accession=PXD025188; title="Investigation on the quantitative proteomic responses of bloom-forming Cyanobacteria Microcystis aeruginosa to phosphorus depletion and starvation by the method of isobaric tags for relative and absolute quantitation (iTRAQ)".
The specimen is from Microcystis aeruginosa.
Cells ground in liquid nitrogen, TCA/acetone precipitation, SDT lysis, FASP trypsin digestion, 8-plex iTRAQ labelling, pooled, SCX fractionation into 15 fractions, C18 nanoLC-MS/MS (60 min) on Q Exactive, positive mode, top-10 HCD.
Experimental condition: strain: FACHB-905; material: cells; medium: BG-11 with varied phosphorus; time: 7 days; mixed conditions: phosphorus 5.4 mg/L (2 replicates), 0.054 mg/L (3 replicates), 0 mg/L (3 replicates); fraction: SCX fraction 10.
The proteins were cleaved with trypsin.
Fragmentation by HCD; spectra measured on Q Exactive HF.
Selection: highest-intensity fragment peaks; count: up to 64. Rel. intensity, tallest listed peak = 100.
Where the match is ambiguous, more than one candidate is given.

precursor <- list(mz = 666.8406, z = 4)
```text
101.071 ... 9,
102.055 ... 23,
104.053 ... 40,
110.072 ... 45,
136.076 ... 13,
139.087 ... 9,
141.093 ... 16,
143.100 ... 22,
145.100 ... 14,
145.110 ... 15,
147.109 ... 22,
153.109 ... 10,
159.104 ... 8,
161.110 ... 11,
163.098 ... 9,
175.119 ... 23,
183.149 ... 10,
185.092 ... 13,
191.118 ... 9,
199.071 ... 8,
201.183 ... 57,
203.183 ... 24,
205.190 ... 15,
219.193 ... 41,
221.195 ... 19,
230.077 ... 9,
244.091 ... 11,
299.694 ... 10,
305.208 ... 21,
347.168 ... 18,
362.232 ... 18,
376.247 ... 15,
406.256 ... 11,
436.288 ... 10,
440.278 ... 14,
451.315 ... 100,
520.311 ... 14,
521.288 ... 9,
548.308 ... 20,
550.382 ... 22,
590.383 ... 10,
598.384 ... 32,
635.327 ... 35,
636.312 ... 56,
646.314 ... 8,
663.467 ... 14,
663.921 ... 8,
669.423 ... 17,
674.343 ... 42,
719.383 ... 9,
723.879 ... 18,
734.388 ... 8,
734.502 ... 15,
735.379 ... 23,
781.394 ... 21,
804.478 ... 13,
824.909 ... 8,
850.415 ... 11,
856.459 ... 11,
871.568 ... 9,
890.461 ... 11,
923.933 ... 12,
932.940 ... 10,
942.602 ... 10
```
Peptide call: [iTRAQ8plex]-ATLVDGSFHDVDSSEMAFK[iTRAQ8plex] [very high]
Modifications: an iTRAQ 8-plex tag on the N-terminus and an iTRAQ 8-plex tag on K19
Chemical formula: C103[13C]14H182N28[15N]2O38S
Error: -1.1 ppm
Backbone bonds with an ion: 11 of 18
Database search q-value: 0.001
Protein's organism: Microcystis aeruginosa
Neutral mass: 2663.333 Da
Identified fragments: y1 = 451.315 | y2 = 598.384 | y2++ = 299.694 | y3 = 669.423 | b1 = 376.247 | b3 = 590.383 | b5 = 804.478 | b10++ = 674.343 | b11++ = 723.879 | b12++ = 781.394 | b13++ = 824.909 | b15++ = 932.940 | y12-NH3++ = 850.415 | b15-H2O++ = 923.933 | imm. E = 102.055 | imm. M = 104.053 | imm. H = 110.072